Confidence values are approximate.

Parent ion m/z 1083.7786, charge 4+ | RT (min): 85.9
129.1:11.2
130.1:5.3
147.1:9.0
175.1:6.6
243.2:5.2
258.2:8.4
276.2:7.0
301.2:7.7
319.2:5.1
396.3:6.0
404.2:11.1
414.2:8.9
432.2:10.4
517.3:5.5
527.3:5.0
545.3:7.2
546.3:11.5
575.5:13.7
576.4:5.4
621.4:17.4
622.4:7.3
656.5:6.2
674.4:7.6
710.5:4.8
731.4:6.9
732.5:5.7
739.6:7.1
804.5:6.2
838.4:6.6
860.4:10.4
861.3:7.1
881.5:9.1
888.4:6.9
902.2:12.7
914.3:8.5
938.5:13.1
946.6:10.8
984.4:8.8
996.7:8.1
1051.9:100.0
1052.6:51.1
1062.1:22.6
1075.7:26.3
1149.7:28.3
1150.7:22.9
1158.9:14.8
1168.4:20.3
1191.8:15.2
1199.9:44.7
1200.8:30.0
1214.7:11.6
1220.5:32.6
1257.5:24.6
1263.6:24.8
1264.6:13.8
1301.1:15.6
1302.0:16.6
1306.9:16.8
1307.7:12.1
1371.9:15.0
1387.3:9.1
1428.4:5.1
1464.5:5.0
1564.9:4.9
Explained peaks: 147.1 = y1 +K, 621.4 = y5, 881.5 = y7 +PY, 938.5 = y8 +G, 1052.6 = y9 +N, 1149.7 = y10 +P, 575.5 = y10^2+, 984.4 = y16^2+, 1199.9 = y20^2+, 838.4 = y21^3+ +L, 1371.9 = y23^2+ +ET, 1428.4 = y24^2+ +L, 1564.9 = y27^2+ +SDA, 1220.5 = y31^3+, 1301.1 = y33^3+ +LE, 175.1 = b2 +SS, 319.2 = b4 +SG, 432.2 = b5 +L, 545.3 = b6 +L, 674.4 = b7 +E, 739.6 = b14^2+, 1062.1 = b28^3+, 129.1 = y1-18, 243.2 = y2-17, 301.2 = b4-18, 414.2 = b5-18, 527.3 = b6-18, 656.5 = b7-18, 404.2 = a5, 517.3 = a6, 860.4 = b8 or b16^2+, 1263.6 = a12 or y32^3+, 622.4 = y5 13C, 1150.7 = y10 13C
Peptide: SSSGLLEWESKSDALETLGFLNHYQM[Oxidation]KN[Deamidated]PNGPYPYTLK - very weak, 30%; alternatively SSSGLLEWESKSDALETLGFLNHYQ[Deamidated]M[Oxidation]KNPNGPYPYTLK - very weak, 30%; alternatively SSSGLLEWESKSDALETLGFLN[Deamidated]HYQM[Oxidation]KNPNGPYPYTLK - very weak, 15%; alternatively SSSGLLEWESKSDALETLGFLNHYQM[Oxidation]KNPN[Deamidated]GPYPYTLK - very weak, 10%
Too few site-determining ions to place the modification firmly.
Source protein: Heterogeneous nuclear ribonucleoprotein L (HNRNPL, P14866); Location: 542-579

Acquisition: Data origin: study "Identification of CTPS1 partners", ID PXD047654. The sample was obtained from Homo sapiens. The study asks which proteins associate with the CTP synthetase CTPS1. GFP-tagged CTPS1 or GFP alone was stably expressed in CTPS1-knockout HEK293T cells and pulled down with anti-GFP beads for interactor identification by LC-MS/MS, with four independent samples per bait. Experimental condition: strain: HEK293T; material: cells; extract: GFP-Trap immunoprecipitate, on-bead tryptic digest. Protein cleavage by trypsin. Spectra were acquired by HCD fragmentation; the instrument was Orbitrap Fusion. Fragment m/z values are accurate only to about 0.5.